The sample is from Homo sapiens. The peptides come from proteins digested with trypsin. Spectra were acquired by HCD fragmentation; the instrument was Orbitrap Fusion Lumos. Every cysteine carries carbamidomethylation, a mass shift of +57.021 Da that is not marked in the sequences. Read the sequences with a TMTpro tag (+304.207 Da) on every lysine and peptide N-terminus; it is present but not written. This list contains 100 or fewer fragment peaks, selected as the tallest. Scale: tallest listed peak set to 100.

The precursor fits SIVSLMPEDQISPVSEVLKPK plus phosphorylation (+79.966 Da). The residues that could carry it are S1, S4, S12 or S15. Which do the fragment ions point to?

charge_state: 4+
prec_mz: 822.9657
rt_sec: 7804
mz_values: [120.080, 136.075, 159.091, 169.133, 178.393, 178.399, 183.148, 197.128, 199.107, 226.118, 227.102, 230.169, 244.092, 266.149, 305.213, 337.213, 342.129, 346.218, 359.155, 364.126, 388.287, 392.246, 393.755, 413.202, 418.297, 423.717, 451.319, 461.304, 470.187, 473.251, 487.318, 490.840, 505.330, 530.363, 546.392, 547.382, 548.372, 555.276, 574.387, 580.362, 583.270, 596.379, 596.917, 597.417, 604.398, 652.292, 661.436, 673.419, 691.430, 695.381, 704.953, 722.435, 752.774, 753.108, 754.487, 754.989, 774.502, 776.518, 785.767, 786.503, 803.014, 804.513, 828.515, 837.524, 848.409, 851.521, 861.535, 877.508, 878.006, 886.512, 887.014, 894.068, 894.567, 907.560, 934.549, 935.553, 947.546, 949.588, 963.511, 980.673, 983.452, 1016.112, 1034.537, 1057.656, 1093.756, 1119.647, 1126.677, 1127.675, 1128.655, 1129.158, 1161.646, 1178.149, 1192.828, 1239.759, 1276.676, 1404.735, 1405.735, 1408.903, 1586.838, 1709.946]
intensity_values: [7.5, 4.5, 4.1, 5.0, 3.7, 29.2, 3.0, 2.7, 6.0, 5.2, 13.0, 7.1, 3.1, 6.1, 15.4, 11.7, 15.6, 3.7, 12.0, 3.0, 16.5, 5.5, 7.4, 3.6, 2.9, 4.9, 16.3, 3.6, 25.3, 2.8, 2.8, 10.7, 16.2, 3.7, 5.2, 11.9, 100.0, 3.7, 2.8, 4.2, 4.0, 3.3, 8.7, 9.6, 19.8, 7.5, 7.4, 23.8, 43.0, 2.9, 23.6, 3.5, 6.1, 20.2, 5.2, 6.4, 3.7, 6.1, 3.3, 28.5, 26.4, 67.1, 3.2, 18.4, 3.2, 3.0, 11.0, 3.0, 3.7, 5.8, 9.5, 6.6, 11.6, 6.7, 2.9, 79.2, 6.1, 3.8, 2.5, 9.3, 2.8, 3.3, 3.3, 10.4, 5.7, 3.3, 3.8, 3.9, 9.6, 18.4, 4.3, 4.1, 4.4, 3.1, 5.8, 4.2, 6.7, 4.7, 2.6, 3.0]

Localized to S12: SIVSLMPEDQIS[Phospho]PVSEVLKPK. The site that agrees with y7 2+ at 704.953, y8 2+ at 754.487 and y9 2+ at 803.014 is S12 and not S15. A fit to b4 at 691.430, b5 at 804.513 and b6 at 935.553 is obtained with S12 and not with S4. Localization to S12 is in line with b4 at 691.430, b5 at 804.513 and b6 at 935.553; localization to S1 is not.

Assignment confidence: 99%
Peak assignments:
y2	548.372
b6	935.553
b5	804.513
b4	691.430
b5-H2O	786.503
y9 2+	803.014
int. PEDQ	470.187
b4-H2O	673.419
y7 2+	704.953
b3	604.398
y10-H3PO4 2+	837.524
y15-H3PO4 2+ 13C	1129.158
y1	451.319
b2	505.330
int. PED	342.129
intact tag	305.213
int. PE	227.102
y4 2+	547.382
y11-H3PO4 2+ 13C	894.567
y3 2+	490.840
y15-H3PO4 2+	1128.655
y5 2+ 13C	597.417
y10 2+ 13C	887.014
y3	980.673
y5 2+	596.917
y6 2+	661.436
a6	907.560
b10 13C	1405.735
y11-H3PO4 2+	894.068
y8 2+ 13C	754.989
a5	776.518
int. PE-CO	199.107
b9	1276.676
y10 2+	886.512
y4	1093.756
b1	392.246
int. LK	546.392
y8 2+	754.487
int. PV-CO	169.133
y7	1408.903
y5	1192.828
b8	1161.646
b10	1404.735
int. PEDQI	583.270
int. EVLK	774.502
y10-NH3 2+	878.006
y2-H2O	530.363
int. PVSE	413.202
int. DQ	244.092
y10-H2O 2+	877.508
int. S[Phospho]PV	364.126
y11-NH3 2+	934.549
b2-H2O	487.318
int. PV	197.128
b12-H3PO4	1586.838